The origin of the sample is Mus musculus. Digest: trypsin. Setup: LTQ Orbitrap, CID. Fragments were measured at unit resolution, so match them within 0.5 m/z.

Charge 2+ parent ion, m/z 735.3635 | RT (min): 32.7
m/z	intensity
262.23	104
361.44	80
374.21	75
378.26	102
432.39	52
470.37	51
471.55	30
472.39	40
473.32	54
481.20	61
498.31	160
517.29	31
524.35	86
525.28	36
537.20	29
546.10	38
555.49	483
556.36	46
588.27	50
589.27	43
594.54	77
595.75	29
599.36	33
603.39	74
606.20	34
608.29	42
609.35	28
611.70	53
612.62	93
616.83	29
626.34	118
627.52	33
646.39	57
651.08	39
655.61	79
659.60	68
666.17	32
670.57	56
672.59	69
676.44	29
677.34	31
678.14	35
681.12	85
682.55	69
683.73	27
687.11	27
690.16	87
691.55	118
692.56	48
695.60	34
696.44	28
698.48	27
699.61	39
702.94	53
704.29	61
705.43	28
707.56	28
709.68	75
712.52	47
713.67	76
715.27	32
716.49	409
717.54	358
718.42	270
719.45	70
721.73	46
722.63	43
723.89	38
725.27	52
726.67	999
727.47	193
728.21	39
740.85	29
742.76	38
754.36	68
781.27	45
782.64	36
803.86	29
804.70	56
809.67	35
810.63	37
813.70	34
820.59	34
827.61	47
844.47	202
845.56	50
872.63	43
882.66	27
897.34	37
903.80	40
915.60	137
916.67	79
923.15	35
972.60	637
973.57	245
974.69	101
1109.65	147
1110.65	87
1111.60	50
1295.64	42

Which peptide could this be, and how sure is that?
C[+57.0215]SLHGAQGGGLASVR
Estimated confidence: 99%
Lower-ranked matches: nothing close

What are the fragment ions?
361.44 (y3), 432.39 (y4), 470.37 (a4), 498.31 (b4), 555.49 (y12^2+ or b12^2+), 608.29 (b6-18), 626.34 (b6), 627.52 (b6 isotope), 698.48 (y8-18), 716.49 (y8), 726.67 (precursor-18^2+), 754.36 (b7), 844.47 (y9), 845.56 (y9 isotope), 915.60 (y10), 916.67 (y10 isotope), 972.60 (y11), 973.57 (y11 isotope), 1109.65 (y12 or b12), 1295.64 (b14)